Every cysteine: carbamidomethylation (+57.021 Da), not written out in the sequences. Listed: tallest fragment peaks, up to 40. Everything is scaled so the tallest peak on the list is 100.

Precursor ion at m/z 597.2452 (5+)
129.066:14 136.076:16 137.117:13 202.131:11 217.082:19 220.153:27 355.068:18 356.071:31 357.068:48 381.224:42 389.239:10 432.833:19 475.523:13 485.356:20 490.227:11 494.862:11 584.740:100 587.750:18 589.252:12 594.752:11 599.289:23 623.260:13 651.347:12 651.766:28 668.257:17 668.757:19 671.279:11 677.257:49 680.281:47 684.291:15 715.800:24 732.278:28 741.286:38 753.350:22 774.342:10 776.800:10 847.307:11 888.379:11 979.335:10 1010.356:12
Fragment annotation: 381.224 (y3+ +PHK); 774.342 (y6+ +YDD); 888.379 (y7+ +N); 594.752 (y11++); 623.260 (y12++ +G); 651.766 (y13++ +G); 680.281 (y14++ +G); 715.800 (y15++ +A); 217.082 (b2+ +TD); 677.257 (b17++); 741.286 (b19++ +AG); 776.800 (b20++ +A); 671.279 (y14-H2O++); 668.257 (b17-H2O++); 732.278 (b19-H2O++); 129.066 (internal AG); 136.076 (Y immonium); 668.757 (b17-H2O++ 13C)
Proposed peptide: TDN[+0.9840]AGDQHGGGGGGGGGAGAAGGGGGGENYDDPHK - 55% / TDNAGDQ[+0.9840]HGGGGGGGGGAGAAGGGGGGENYDDPHK - 30%
Too few site-determining ions to place the modification firmly.
Taxon: Homo sapiens

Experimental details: The sample under study is from Homo sapiens. Recorded for this sample: material: prostate tissue, FFPE radical prostatectomy; extract: whole cell protein extract, FASP digest; method: super-SILAC spike-in, SAX fractionation, Q Exactive. Proteolytic enzyme: trypsin. Fragmentation was carried out by HCD.